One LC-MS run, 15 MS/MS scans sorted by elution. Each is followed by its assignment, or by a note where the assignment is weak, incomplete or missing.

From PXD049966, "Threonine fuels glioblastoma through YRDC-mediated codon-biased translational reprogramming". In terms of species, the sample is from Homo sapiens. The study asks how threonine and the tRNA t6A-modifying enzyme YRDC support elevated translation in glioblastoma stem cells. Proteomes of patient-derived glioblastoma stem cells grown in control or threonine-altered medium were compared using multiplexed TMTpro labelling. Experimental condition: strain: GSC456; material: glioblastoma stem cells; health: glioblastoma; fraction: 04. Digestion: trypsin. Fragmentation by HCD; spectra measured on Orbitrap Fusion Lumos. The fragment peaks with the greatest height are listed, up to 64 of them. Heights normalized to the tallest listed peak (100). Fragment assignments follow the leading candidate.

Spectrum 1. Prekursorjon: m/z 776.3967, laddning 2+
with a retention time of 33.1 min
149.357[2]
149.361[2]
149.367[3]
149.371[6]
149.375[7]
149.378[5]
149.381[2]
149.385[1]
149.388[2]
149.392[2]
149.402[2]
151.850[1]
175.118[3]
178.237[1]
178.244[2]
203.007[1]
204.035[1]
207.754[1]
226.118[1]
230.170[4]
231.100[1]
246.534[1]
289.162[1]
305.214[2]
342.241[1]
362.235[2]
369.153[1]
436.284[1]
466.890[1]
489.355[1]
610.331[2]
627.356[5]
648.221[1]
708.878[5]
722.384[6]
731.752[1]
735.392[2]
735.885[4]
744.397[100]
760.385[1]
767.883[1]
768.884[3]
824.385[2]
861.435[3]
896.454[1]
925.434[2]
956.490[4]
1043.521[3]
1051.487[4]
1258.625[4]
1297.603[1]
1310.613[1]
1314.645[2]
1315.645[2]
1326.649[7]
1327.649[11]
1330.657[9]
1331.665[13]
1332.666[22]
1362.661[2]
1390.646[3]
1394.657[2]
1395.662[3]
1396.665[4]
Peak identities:
175.118 y1
289.162 y2
627.356 y5
956.490 y8
1043.521 y9
362.235 b1
824.385 b5
925.434 b6
610.331 y5-17
760.385 b5-64
861.435 b6-64
744.397 precursor-64^2
767.883 precursor-17^2
305.214 intact tag
Peptide candidates:
#1 (+304.21)-GM(+15.99)SNNTPQLNR: 90%
Elemental formula: C56[13C]7H107N19[15N]2O22S | Bond coverage: 7 of 10 | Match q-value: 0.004 | Protein: CCR4-NOT transcription complex subunit 2 (CNOT2, Q9NZN8) | Measured neutral mass: 1550.779 Da

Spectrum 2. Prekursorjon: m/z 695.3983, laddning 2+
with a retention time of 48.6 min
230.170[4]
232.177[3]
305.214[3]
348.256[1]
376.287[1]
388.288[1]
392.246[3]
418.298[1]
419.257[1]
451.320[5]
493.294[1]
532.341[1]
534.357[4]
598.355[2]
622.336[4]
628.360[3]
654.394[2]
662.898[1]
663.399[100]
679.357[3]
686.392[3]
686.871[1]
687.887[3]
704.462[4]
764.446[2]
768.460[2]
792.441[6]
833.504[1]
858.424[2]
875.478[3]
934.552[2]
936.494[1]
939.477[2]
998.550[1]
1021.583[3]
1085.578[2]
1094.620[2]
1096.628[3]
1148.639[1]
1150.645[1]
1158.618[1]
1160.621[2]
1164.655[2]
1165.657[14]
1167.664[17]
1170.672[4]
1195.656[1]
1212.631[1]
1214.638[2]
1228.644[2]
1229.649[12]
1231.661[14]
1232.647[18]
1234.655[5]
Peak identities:
451.320 y1
598.355 y2
418.298 b1
663.399 b4
792.441 b5
939.477 b6
534.357 y2-64
875.478 b6-64
764.446 a5
686.392 precursor-18^2
305.214 intact tag
Peptide candidates:
#1 (+304.21)-LSASEM(+15.99)K(+304.21): 80%
#2 something else: 20%
Measured neutral mass: 1388.782 Da

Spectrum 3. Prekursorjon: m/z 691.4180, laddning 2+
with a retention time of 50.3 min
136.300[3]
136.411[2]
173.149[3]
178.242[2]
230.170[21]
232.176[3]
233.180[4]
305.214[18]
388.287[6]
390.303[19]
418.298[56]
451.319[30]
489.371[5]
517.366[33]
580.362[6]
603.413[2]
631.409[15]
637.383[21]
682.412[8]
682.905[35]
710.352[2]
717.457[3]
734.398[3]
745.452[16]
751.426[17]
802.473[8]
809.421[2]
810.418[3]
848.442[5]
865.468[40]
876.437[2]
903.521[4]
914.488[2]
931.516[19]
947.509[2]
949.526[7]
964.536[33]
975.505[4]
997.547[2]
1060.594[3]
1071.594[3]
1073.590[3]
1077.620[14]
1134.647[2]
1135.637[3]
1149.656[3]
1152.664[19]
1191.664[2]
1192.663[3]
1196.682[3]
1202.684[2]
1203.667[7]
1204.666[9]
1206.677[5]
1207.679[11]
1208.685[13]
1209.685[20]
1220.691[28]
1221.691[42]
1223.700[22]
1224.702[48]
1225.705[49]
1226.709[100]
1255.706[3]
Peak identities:
451.319 y1
580.362 y2
637.383 y3
751.426 y4
865.468 y5
964.536 y6
418.298 b1
517.366 b2
631.409 b3
745.452 b4
802.473 b5
931.516 b6
734.398 y4-17
848.442 y5-17
947.509 y6-17
914.488 b6-17
390.303 a1
489.371 a2
603.413 a3
717.457 a4
903.521 a6
682.412 precursor-18^2
682.905 precursor-17^2
305.214 intact tag
Peptide candidates:
#1 (+304.21)-LVNNGEK(+304.21): 99%
Elemental formula: C48[13C]14H106N12[15N]4O18 | Bond coverage: 6 of 6 | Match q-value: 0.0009 | Protein: Splicing factor 3B subunit 3 (SF3B3, Q15393) | Measured neutral mass: 1380.821 Da

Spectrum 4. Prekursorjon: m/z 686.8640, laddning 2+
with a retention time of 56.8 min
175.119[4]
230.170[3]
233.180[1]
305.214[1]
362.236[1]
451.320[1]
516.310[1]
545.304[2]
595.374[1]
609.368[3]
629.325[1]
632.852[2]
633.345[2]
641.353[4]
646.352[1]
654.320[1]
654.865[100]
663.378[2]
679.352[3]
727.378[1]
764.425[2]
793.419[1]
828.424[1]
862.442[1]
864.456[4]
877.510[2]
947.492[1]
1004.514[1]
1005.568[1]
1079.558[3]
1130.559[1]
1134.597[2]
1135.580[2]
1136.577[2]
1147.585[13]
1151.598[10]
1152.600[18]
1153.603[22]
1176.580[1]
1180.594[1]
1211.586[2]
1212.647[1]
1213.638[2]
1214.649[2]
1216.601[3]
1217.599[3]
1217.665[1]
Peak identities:
175.119 y1
545.304 y4
646.352 y5
793.419 y6
864.456 y7
362.236 b1
727.378 b4
828.424 b5
629.325 y5-17
947.492 y8-64
516.310 b3-64
663.378 b4-64
764.425 b5-64
877.510 b6-64
1005.568 b7-64
1180.594 b8-18
654.865 precursor-64^2
305.214 intact tag
Peptide candidates:
#1 (+304.21)-GM(+15.99)AFTLQER: 90%
Elemental formula: C53[13C]7H98N14[15N]2O18S | Bond coverage: 6 of 8 | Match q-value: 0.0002 | Protein: NAD-dependent malic enzyme, mitochondrial (ME2, P23368) | Measured neutral mass: 1371.713 Da

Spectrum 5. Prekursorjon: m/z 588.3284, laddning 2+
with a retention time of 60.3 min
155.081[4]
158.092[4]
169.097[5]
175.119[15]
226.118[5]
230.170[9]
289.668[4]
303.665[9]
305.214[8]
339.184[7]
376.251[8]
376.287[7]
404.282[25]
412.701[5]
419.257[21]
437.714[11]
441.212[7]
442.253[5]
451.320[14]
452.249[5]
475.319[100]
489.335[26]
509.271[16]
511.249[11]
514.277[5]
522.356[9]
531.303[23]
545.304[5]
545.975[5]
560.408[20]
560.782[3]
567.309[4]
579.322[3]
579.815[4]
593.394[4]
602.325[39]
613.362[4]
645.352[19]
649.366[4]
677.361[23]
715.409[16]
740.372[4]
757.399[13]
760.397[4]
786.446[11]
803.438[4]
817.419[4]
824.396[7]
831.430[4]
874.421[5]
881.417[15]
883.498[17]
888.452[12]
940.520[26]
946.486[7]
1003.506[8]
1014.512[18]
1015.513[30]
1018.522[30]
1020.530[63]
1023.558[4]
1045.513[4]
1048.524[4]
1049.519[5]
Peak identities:
175.119 y1
531.303 y4
757.399 y6
419.257 b1
645.352 b3
831.430 b4
888.452 b5
158.092 y1-17
514.277 y4-17
740.372 y6-17
803.438 a4
579.322 precursor-18^2
579.815 precursor-17^2
305.214 intact tag
Peptide candidates:
#1 (+304.21)-NPEWGLR: 95%
Elemental formula: C47[13C]7H83N13[15N]2O14 | Bond coverage: 5 of 6 | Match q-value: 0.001 | Protein: Methyltransferase-like 26 (METTL26, Q96S19) | Measured neutral mass: 1174.642 Da

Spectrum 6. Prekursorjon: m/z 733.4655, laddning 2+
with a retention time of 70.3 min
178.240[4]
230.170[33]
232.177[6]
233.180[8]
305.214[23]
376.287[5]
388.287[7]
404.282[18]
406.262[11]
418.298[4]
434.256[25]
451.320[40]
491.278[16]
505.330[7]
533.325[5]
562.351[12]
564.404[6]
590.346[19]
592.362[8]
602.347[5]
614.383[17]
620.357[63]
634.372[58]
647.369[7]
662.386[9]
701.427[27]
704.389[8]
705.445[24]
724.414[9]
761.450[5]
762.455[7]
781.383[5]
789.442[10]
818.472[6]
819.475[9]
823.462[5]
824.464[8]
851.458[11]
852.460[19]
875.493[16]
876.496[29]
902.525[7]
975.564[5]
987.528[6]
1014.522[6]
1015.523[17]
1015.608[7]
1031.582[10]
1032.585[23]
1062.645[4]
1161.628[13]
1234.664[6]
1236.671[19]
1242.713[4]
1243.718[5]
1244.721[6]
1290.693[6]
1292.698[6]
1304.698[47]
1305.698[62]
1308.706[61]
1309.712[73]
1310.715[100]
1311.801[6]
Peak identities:
451.320 y1
564.404 y2
1062.645 y6
404.282 b1
533.325 b2
789.442 b4
902.525 b5
1015.608 b6
376.287 a1
505.330 a2
305.214 intact tag
Peptide candidates:
#1 (+304.21)-VEQQILK(+304.21): 90%
Elemental formula: C54[13C]14H118N12[15N]4O18 | Bond coverage: 5 of 6 | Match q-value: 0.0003 | Measured neutral mass: 1464.916 Da
Likely also present: (+304.21)-EGVGGFYK(+304.21) [z=2] - b2 491.278, b3 590.346, y2 614.383, b4 647.369, b5 704.389, y3 761.450, y4 818.472, b6 851.458, y5 875.493, b7 1014.522, y7 1031.582

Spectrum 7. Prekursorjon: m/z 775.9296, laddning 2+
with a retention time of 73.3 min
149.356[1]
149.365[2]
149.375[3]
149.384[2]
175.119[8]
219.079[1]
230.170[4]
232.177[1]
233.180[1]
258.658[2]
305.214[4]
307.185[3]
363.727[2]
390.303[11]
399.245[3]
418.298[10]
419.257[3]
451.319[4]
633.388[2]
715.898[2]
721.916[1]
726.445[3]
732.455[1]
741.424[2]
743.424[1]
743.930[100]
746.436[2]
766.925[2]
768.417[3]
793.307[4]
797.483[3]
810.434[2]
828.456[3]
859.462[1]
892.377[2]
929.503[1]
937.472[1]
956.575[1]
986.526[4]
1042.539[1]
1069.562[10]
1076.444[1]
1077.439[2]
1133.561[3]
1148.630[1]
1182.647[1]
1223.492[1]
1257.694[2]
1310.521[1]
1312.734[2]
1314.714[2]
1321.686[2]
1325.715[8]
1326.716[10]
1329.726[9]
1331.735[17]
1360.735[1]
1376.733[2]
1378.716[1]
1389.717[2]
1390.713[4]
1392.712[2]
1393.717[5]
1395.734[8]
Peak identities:
175.119 y1
741.424 y6
828.456 y7
929.503 y8
986.526 y9
1133.561 y10
418.298 b1
810.434 b5
1148.630 b8
1376.733 b10
1069.562 y10-64
746.436 b5-64
956.575 b7-64
1312.734 b10-64
390.303 a1
743.930 precursor-64^2
766.925 precursor-18^2
305.214 intact tag
Peptide candidates:
#1 (+304.21)-IM(+15.99)GTSPLQIDR: 99%
Elemental formula: C60[13C]7H116N16[15N]2O21S | Bond coverage: 7 of 10 | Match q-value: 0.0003 | Protein: Carbamoyl-phosphate synthase [ammonia], mitochondrial (CPS1, P31327) | Measured neutral mass: 1549.845 Da

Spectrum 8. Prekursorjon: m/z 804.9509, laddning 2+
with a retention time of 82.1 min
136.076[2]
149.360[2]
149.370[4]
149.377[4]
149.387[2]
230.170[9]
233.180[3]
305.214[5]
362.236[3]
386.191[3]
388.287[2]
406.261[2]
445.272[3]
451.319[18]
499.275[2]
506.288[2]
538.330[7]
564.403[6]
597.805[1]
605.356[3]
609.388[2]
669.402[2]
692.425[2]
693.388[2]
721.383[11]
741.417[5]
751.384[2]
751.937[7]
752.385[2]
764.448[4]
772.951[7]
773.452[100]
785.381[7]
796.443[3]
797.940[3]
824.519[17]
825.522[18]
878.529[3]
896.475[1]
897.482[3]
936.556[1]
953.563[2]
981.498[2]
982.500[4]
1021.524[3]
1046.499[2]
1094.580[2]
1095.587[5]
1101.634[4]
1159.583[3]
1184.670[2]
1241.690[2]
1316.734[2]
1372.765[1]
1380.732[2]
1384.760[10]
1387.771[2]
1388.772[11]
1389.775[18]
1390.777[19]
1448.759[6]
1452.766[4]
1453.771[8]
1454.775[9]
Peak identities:
451.319 y1
564.403 y2
824.519 y4
953.563 y5
362.236 b1
785.381 b4
445.272 b2-64
721.383 b4-64
981.498 b6-64
1094.580 b7-64
772.951 precursor-64^2
796.443 precursor-17^2
136.076 imm(Y)
305.214 intact tag
825.522 y4 13C
Peptide candidates:
#1 (+304.21)-GM(+15.99)FEPYLK(+304.21): 90%
Elemental formula: C63[13C]14H119N11[15N]4O19S | Bond coverage: 5 of 7 | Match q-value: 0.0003 | Measured neutral mass: 1607.887 Da

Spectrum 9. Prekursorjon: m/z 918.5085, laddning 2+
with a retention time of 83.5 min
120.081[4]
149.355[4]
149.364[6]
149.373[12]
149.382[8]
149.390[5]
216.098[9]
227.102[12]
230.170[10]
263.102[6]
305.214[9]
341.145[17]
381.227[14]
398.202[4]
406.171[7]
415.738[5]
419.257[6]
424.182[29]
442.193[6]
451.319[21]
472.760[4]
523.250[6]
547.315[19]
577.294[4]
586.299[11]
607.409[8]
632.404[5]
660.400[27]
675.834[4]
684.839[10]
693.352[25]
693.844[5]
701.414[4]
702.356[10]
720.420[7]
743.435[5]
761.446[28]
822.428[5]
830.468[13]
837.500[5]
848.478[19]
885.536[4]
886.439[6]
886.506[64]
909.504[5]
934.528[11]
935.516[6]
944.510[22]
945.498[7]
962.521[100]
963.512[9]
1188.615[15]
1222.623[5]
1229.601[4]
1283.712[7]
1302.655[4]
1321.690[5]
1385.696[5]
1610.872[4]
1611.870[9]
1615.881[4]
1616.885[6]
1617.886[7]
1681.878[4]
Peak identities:
451.319 y1
607.409 y3
837.500 y5
419.257 y5^2
1283.712 y9
886.439 b5
1229.601 b8
1385.696 b10
822.428 b5-64
935.516 b6-64
1222.623 b9-64
1321.690 b10-64
886.506 precursor-64^2
909.504 precursor-18^2
120.081 imm(F)
305.214 intact tag
Peptide candidates:
#1 (+304.21)-M(+15.99)TGFELTEGVK(+304.21): 90%
Elemental formula: C69[13C]14H136N14[15N]4O25S | Bond coverage: 5 of 10 | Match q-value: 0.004 | Protein: Desmoglein-1 (DSG1, Q02413) | Measured neutral mass: 1835.002 Da

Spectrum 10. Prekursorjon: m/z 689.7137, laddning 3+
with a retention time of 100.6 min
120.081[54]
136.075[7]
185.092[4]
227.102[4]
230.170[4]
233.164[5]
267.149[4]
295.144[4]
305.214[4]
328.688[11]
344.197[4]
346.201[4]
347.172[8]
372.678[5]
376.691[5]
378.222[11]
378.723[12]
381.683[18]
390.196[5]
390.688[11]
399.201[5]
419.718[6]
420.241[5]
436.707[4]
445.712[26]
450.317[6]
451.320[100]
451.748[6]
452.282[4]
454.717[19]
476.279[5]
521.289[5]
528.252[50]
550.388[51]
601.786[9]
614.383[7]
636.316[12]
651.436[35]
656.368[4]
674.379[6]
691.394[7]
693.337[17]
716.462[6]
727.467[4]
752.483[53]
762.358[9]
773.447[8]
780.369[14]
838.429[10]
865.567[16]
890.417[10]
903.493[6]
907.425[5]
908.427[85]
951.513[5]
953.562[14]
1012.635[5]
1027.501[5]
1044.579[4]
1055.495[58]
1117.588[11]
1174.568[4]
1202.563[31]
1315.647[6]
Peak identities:
451.320 y1
614.383 y2
727.467 y3
953.562 y5
521.289 b2
691.394 b4
838.429 b5
951.513 b6
420.241 y4-17^2
136.075 imm(Y)
305.214 intact tag
Peptide candidates:
#1 (+304.21)-SEVAM(+15.99)LYPELYK(+304.21): 95%
Elemental formula: C83[13C]14H153N15[15N]4O27S | Bond coverage: 8 of 11 | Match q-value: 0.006 | Protein: Probable phospholipid-transporting ATPase IIA (ATP9A, O75110) | Measured neutral mass: 2066.119 Da
Likely also present: (+304.21)-DTNGSQFFITTVK(+304.21) [z=3] - y2 550.388, y3 651.436, y4 752.483, y5 865.567, y6 1012.635

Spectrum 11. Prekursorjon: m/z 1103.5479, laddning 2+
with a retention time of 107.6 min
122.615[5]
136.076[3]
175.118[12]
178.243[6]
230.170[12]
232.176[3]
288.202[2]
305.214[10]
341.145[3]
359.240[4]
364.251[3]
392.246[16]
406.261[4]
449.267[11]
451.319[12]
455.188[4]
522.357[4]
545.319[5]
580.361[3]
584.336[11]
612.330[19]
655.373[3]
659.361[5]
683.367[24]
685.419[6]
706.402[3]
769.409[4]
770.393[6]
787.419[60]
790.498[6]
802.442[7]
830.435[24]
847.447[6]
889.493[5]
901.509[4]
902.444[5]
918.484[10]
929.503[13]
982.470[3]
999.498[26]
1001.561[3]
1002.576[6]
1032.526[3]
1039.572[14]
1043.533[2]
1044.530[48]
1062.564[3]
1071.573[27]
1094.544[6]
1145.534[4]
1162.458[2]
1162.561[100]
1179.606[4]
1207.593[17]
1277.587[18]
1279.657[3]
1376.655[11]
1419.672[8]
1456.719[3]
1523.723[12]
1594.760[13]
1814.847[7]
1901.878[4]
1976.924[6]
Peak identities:
175.118 y1
288.202 y2
359.240 y3
545.319 y4
659.361 y5
787.419 y6
902.444 y7
999.498 y8
1162.561 y9
1277.587 y10
1376.655 y11
1523.723 y12
1594.760 y13
1814.847 y15
392.246 b1
449.267 b2
612.330 b3
683.367 b4
830.435 b5
929.503 b6
1044.530 b7
1207.593 b8
1419.672 b10
770.393 y6-17
982.470 y8-17
1145.534 y9-17
1901.878 b14-17
364.251 a1
584.336 a3
655.373 a4
802.442 a5
901.509 a6
1179.606 a8
1094.544 precursor-18^2
341.145 PDQ internal
455.188 PDQN internal
136.076 imm(Y)
305.214 intact tag
Peptide candidates:
#1 (+304.21)-SGYAFVDYPDQNWAIR: 99%
Elemental formula: C96[13C]7H145N23[15N]2O29 | Bond coverage: 15 of 15 | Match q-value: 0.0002 | Protein: Insulin-like growth factor 2 mRNA-binding protein 2 (IGF2BP2, Q9Y6M1) | Measured neutral mass: 2205.081 Da

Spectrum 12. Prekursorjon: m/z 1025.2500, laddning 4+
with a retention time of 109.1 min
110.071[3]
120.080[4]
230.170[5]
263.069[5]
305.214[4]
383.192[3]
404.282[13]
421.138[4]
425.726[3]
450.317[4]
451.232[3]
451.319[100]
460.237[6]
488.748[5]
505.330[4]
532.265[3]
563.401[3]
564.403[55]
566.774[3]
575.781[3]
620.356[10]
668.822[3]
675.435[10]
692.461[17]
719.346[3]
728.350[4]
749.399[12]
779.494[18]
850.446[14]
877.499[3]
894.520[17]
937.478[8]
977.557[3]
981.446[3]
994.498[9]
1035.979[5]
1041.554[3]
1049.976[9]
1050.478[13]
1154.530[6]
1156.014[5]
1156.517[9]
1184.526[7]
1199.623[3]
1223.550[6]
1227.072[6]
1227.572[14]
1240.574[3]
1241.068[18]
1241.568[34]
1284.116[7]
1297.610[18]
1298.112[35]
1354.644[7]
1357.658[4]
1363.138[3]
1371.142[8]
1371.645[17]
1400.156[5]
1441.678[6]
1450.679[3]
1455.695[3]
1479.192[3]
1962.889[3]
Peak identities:
451.319 y1
564.403 y2
692.461 y3
779.494 y4
894.520 y5
1041.554 y6
1199.623 y8
404.282 b1
505.330 b2
620.356 b3
749.399 b4
850.446 b5
937.478 b6
994.498 b7
1154.530 b8
1241.568 b9
1354.644 b10
1455.695 b11
1049.976 b16^2
1156.014 b18^2
1184.526 b19^2
1241.068 b20^2
1297.610 b21^2
1371.142 b22^2
675.435 y3-17
877.499 y5-17
977.557 y6-64
1223.550 b9-18
1441.678 b24-17^2
263.069 M(+15.99)D internal
383.192 PDGL internal
421.138 GTM(+15.99)D internal
110.071 imm(H)
120.080 imm(F)
305.214 intact tag
1050.478 b16^2 13C
1156.517 b18^2 13C
1298.112 b21^2 13C
1371.645 b22^2 13C
Peptide candidates:
#1 (+304.21)-VTDETSGC(+57.02)SLTC(+57.02)AQFHPDGLIFGTGTM(+15.99)DSQIK(+304.21): 99%
Elemental formula: C162[13C]14H279N41[15N]4O60S3 | Bond coverage: 24 of 31 | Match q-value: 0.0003 | Protein: Pre-mRNA-processing factor 19 (PRPF19, Q9UMS4) | Measured neutral mass: 4096.971 Da

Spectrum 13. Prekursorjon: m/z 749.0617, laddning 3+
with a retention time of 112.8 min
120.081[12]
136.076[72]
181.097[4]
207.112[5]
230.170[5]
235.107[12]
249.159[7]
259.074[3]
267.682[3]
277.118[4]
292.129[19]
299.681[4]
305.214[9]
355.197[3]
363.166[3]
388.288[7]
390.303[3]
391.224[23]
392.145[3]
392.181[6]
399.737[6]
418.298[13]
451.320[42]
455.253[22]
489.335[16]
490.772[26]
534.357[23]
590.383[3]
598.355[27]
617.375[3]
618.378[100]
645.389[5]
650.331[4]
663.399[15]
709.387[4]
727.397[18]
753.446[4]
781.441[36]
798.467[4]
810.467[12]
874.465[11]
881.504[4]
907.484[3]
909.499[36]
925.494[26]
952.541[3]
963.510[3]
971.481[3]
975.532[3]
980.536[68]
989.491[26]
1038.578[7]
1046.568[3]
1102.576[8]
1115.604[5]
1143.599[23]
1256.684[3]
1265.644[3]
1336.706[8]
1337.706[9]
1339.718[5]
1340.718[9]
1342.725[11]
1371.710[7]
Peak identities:
451.320 y1
598.355 y2
299.681 y2^2
727.397 y3
874.465 y4
989.491 y5
1102.576 y6
1265.644 y7
418.298 b1
489.335 b2
618.378 b3
781.441 b4
909.499 b5
980.536 b6
1143.599 b7
1256.684 b8
1371.710 b9
534.357 y2-64
267.682 y2-64^2
663.399 y3-64
709.387 y3-18
355.197 y3-18^2
810.467 y4-64
925.494 y5-64
971.481 y5-18
1038.578 y6-64
963.510 b6-17
390.303 a1
590.383 a3
753.446 a4
881.504 a5
952.541 a6
1115.604 a7
207.112 AY-28 internal
235.107 AY internal
277.118 FE internal
292.129 YQ internal
363.166 YQA internal
392.145 DFE internal
392.181 YID internal
120.081 imm(F)
136.076 imm(Y)
305.214 intact tag
Peptide candidates:
#1 (+304.21)-LAEYQAYIDFEM(+15.99)K(+304.21): 99%
Elemental formula: C91[13C]14H159N17[15N]4O30S | Bond coverage: 12 of 12 | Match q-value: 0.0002 | Protein: Spliceosome associated factor 3, U4/U6 recycling protein (SART3, Q15020) | Measured neutral mass: 2244.163 Da

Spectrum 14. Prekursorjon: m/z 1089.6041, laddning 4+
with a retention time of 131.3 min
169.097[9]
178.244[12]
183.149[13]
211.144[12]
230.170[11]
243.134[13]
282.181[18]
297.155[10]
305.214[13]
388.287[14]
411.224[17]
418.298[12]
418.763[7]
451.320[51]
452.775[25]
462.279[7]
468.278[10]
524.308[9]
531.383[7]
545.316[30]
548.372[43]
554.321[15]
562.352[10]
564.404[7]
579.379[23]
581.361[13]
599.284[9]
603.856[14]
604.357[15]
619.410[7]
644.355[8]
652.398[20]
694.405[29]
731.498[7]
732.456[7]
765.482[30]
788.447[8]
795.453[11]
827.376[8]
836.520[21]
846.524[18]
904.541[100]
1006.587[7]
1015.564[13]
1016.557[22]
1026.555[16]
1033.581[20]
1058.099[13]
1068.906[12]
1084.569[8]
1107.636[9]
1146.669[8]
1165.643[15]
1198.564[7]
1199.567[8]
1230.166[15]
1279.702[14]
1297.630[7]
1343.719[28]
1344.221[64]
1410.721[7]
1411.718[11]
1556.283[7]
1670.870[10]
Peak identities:
451.320 y1
579.379 y2
694.405 y3
904.541 y5
452.775 y5^2
1033.581 y6
1146.669 y7
468.278 b1
581.361 b2
652.398 b3
765.482 b4
836.520 b5
1670.870 b13
1343.719 b19^2
562.352 y2-17
1016.557 y6-17
1006.587 b7-18
1107.636 b8-18
169.097 PA internal
183.149 PI-28 internal
211.144 PI internal
243.134 LE internal
282.181 PAL internal
411.224 EPAL internal
524.308 PALEL internal
788.447 PEK(+304.21)E internal
305.214 intact tag
1344.221 b19^2 13C
Peptide candidates:
#1 (+304.21)-YIAIASTTVETTDPEK(+304.21)EVEPALELLEPIDQK(+304.21): 90%
Elemental formula: C177[13C]21H323N37[15N]6O64 | Bond coverage: 13 of 30 | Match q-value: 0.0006 | Protein: Rab GDP dissociation inhibitor alpha (GDI1, P31150) | Measured neutral mass: 4354.387 Da

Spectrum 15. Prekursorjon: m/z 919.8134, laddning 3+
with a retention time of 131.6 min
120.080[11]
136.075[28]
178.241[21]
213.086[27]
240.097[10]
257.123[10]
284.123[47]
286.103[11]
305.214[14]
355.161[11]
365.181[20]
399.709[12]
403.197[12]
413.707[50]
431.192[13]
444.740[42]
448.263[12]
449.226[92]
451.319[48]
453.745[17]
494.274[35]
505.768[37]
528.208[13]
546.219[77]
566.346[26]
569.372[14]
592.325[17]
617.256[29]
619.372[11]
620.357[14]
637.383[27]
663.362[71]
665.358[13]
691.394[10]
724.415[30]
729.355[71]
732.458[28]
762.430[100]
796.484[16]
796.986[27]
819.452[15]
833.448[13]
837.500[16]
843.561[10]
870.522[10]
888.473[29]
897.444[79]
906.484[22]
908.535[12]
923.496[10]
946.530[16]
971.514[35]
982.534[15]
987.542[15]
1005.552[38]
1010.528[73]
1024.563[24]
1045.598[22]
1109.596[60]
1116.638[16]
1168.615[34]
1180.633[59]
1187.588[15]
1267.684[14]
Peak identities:
971.514 y8
1187.588 y10
619.372 b3
732.458 b4
1024.563 b6
136.075 imm(Y)
305.214 intact tag
Peptide candidates:
#1 (+304.21)-TNVLYELAQYASEPSEQELLR: 90%
Elemental formula: C116[13C]7H194N28[15N]2O41 | Bond coverage: 5 of 20 | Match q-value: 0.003 | Protein: NADPH--cytochrome P450 reductase (POR, P16435) | Measured neutral mass: 2756.418 Da